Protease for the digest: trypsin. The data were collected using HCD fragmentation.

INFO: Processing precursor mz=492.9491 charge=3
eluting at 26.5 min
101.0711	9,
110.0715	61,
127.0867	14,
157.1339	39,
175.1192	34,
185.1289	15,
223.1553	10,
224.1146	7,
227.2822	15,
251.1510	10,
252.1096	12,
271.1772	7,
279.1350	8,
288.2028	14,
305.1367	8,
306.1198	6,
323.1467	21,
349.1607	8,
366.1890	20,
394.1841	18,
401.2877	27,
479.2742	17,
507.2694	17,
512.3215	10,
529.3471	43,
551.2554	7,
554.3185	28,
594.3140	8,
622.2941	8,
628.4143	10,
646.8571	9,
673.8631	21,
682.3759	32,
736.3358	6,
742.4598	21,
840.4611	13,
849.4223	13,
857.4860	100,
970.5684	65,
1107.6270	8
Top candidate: IAANHIDNVQIIR
Confidence: 99%
Other contenders: none close
PTMs: none
Precursor mass error: +3.1 ppm
Matched intensity: 86%
Backbone bonds with an ion: 11 of 12
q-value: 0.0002
Measured neutral mass: 1475.825 Da
Peptide ends: one end was not made by the enzyme
Stretches of unproven order: A3-N4
Marked peaks: 101.07 immonium Q | 110.07 immonium H | 157.13 a2 | 175.12 y1 | 185.13 b2 | 223.16 int. HI-CO | 224.11 int. NH-CO | 251.15 int. HI | 252.11 int. NH | 271.18 y2-NH3 | 288.20 y2 | 323.15 int. ANH | 394.18 int. AANH | 401.29 y3 | 479.27 a5 | 507.27 b5 | 512.32 y4-NH3 | 529.35 y4 | 554.32 y9^2+ | 628.41 y5 | 646.86 y11^2+ | 673.86 y12-NH3^2+ | 682.38 y12^2+ | 742.46 y6 | 840.46 y7-NH3 | 849.42 b8 | 857.49 y7 | 970.57 y8 | 1107.63 y9